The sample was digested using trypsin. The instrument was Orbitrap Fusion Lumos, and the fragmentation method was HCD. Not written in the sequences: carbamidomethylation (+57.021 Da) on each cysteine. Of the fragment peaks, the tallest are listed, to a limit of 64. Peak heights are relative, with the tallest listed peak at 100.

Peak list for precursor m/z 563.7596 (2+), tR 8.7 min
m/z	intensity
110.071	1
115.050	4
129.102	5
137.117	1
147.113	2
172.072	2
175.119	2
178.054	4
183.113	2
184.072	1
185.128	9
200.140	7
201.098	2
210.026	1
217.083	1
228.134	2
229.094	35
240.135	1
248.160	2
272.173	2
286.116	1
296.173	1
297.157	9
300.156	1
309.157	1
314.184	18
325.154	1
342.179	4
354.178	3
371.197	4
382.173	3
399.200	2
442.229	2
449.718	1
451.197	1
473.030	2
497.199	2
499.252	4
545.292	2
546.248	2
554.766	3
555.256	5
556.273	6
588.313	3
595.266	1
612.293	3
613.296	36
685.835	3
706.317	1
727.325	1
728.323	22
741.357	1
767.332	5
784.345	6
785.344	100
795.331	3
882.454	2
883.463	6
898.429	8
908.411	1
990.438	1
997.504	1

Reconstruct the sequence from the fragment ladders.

With m/z 563.7596 and charge 2+, the precursor has a neutral mass of 1125.505 Da.

y series, C-terminal end first, starting from the mass of water plus a proton (19.018):
y1 185.128: +166.110 = R(+10.01)
y2 300.156: +115.028 = D
y4 442.229: +142.073 = a mass that would fit A + A
y5 499.252: +57.023 = G
y6 556.273: +57.021 = G
y7 613.296: +57.023 = G
y8 728.323: +115.027 = D
y9 785.344: +57.021 = G
y10 898.429: +113.085 = L/I
From: last y ion; to: whole peptide (MH+); difference: 228.08 = possibly M + P, or N + N

b ladder (N-terminus first), start = proton (1.007):
b 115.050: +114.043 = a mass that would fit N, or G + G
b 229.094: +114.044 = N
b 342.179: +113.085 = L/I
b 399.200: +57.021 = G

Sequence with mass gaps: (114.043 Da)NLGDGGG(142.073 Da)DR[+10.0083]. Any L could be I.

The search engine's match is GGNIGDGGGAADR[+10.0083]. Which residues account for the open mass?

The gap of 114.043 is GG, calculated 114.043.
The gap of 142.073 is AA, calculated 142.074.
Calculated mass 1125.504 Da; observed 1125.505 Da.

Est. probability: 99%
Annotated peaks: b2 (115.050), int. GN (172.072), y1 (185.128), int. NI-CO (200.140), a3 (201.098), int. NI (228.134), b3 (229.094), y2 (300.156), a4 (314.184), b4-NH3 (325.154), b4 (342.179), b5-NH3 (382.173), b5 (399.200), y4 (442.229), y10++ (449.718), b6-NH3 (497.199), y5 (499.252), y6 (556.273), y7 (613.296), y8 (728.323), y9-H2O (767.332), y9 (785.344), y10 (898.429)